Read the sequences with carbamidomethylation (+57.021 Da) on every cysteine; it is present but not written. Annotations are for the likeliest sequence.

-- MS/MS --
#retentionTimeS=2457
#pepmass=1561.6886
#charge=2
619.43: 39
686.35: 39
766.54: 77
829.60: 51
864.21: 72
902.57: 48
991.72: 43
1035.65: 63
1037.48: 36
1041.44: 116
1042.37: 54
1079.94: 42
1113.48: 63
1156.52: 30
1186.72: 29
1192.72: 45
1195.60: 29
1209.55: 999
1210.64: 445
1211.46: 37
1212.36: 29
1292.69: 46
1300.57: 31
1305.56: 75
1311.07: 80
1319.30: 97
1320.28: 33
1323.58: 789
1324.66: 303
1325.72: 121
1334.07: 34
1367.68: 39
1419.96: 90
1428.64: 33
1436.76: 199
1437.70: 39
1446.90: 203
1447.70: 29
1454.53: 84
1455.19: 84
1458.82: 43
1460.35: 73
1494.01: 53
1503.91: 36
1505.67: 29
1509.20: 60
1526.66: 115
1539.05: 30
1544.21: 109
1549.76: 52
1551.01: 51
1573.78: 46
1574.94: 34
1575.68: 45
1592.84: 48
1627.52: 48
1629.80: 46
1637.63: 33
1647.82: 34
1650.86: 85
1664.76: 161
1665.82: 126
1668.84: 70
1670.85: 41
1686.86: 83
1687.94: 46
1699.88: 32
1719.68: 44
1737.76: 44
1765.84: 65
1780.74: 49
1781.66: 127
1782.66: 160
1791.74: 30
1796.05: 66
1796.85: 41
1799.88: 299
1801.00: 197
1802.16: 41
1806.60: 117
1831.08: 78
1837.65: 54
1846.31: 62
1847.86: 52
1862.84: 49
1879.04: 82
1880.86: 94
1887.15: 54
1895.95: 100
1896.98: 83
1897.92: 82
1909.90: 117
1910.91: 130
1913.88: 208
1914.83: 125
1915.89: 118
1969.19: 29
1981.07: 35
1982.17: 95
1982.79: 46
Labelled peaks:
- y5, 619.43
- y8, 1041.44
- y8 M+1, 1042.37
- b11-H2O, 1195.60
- y10, 1209.55
- y10 M+1, 1210.64
- y11-H2O, 1305.56
- y22++, 1319.30
- y11, 1323.58
- y11 M+1, 1324.66
- y12, 1436.76
- y12 M+1, 1437.70
- y25++, 1454.53
- y13, 1549.76
- b14, 1573.78
- b14 M+1, 1574.94
- y14-NH3, 1647.82
- y14, 1664.76
- y14 M+1, 1665.82
- b15-H2O, 1668.84
- b15, 1686.86
- b15 M+1, 1687.94
- b16, 1799.88
- b16 M+1, 1801.00
- b17-H2O, 1895.95
- b17-H2O M+1, 1896.98
- y16, 1909.90
- y16 M+1, 1910.91
- b17, 1913.88
- b17 M+1, 1914.83
ID: DVGTIQSYYDANMDLLNPACDFDLTDR
P(correct): 99%
Other candidates: nothing close
Formula: C133H200N34O49S2
Calculated mass: 3121.3645 Da
Share of listed intensity explained: 55%
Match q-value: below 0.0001
Protein match: Glucose-1-phosphate adenylyltransferase (glgC, A0AAC9QTF4)
Protein positions: 245-271
Protein's organism: Eubacterium limosum
Measured neutral mass: 3121.363 Da

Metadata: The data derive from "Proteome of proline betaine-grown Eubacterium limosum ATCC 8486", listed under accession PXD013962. Taxonomy: Eubacterium limosum. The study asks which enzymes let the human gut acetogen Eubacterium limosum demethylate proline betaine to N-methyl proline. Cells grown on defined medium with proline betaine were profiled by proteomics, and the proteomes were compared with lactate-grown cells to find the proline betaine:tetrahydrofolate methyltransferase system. Recorded for this sample: strain: ATCC 8486; material: cells; medium: defined medium with 50 mM proline betaine; treatment: growth substrate proline betaine. Proteolysis: trypsin. The data come from Orbitrap Fusion. Fragment tolerance: 0.5 m/z.